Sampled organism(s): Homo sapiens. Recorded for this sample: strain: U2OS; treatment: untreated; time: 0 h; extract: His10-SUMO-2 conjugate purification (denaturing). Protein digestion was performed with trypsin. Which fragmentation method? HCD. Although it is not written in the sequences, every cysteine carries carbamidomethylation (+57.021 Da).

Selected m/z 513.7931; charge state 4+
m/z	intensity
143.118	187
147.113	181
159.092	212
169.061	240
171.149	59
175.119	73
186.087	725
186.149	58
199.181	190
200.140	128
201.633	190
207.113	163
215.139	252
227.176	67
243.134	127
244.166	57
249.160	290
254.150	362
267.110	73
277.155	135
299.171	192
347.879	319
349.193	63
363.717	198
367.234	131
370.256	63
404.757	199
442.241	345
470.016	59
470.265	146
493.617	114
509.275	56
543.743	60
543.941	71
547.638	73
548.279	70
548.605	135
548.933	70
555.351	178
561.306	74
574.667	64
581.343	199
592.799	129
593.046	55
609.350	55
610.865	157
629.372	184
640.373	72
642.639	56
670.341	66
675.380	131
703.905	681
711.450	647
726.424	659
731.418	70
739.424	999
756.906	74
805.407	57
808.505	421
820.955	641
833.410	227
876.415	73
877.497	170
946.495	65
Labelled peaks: 147.113 (y1 +K) | 244.166 (y2 +P) | 711.450 (y6) | 808.505 (y7 +P) | 404.757 (y7++) | 610.865 (y11++) | 703.905 (y12++ +W) | 739.424 (y13++ +A) | 820.955 (y14++ +Y) | 547.638 (y14+++) | 877.497 (y15++ +L) | 186.087 (b2 +AN) | 299.171 (b3 +I) | 169.061 (b2-NH3) | 199.181 (internal IL-CO) | 227.176 (internal IL) | 249.160 (internal LY-CO) | 277.155 (internal LY) | 159.092 (imm W)
Call: ANILYAWARNAPPTRLPK
ID confidence: high, 99%
Modifications: none | Formula: C95H150N28O23 | Backbone bonds with an ion: 10 of 17 | Organism: Homo sapiens | Precursor neutral mass: 2051.143 Da | Residues whose order the peaks leave open: A1-N2, A8-A11, P13-L16